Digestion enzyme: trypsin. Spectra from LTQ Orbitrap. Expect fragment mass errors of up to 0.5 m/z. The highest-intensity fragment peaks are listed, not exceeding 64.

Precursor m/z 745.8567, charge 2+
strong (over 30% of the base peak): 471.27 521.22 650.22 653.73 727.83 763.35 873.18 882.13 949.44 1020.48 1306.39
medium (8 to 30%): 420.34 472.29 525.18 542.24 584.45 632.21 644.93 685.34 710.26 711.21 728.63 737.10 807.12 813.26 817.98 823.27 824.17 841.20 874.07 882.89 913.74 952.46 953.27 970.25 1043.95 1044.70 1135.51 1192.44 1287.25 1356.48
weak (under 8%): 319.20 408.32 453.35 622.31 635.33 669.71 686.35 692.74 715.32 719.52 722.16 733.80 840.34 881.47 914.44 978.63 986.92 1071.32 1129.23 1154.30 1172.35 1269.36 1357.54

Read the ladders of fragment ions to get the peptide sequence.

Charge 2+ and m/z 745.8567 put the neutral mass of the precursor at 1489.699 Da.

Take water plus a proton (19.018) as the start and read the y series from the C-terminus:
y? 319.20: +300.18 = perhaps H + Y, or N + W (order unknown)
y? 420.34: +101.14 = T
y? 521.22: +100.88 = T
y? 650.22: +129.00 = E
y? 763.35: +113.13 = L/I
y? 949.44: +186.09 = W
y? 1020.48: +71.04 = A
y? 1135.51: +115.03 = D
y? 1192.44: +56.93 = G
y? 1306.39: +113.95 = N
The gap from the last y ion to the whole peptide (MH+) is 184.32, which corresponds to perhaps A + L/I, or P + S (order unknown)

Beginning at a proton (1.007), read the b ions from the N-terminus:
b? 471.27: +470.26 = an unassigned stretch
b? 542.24: +70.97 = A
b? 841.20: +298.96 = perhaps L/I + W (order unknown)
b? 970.25: +129.05 = E
b? 1071.32: +101.07 = T
b? 1172.35: +101.03 = T
From the last b ion up to MH+ less water: 300.35 = perhaps H + Y, or N + W (order unknown)

That gives [184.32 Da]NGDAWLETT[300.18 Da]; these steps do not settle the rest. Each L may be isoleucine.

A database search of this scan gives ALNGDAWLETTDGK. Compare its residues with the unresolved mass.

AL weighs 184.121, for the gap of 184.32.
DGK weighs 300.143, for the gap of 300.18.
The whole peptide comes to 1489.705 Da, against 1489.699 measured.

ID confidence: 99%
Peak assignments: y3 319.20; y4 420.34; y5 521.22; y6 650.22; y7 763.35; y8 949.44; y9 1020.48; y10 1135.51; y11 1192.44; y12 1306.39; y12++ 653.73; b5 471.27; b6 542.24; b8 841.20; b9 970.25; b10 1071.32; b11 1172.35; y6-H2O 632.21; y12-H2O++ 644.93; b5-H2O 453.35; b6-NH3 525.18; b8-H2O 823.27; b9-H2O 952.46; b9-NH3 953.27; b12-H2O 1269.36; b7-H2O or y13++ 710.26; precursor-H2O++ 737.10; b5 isotope 472.29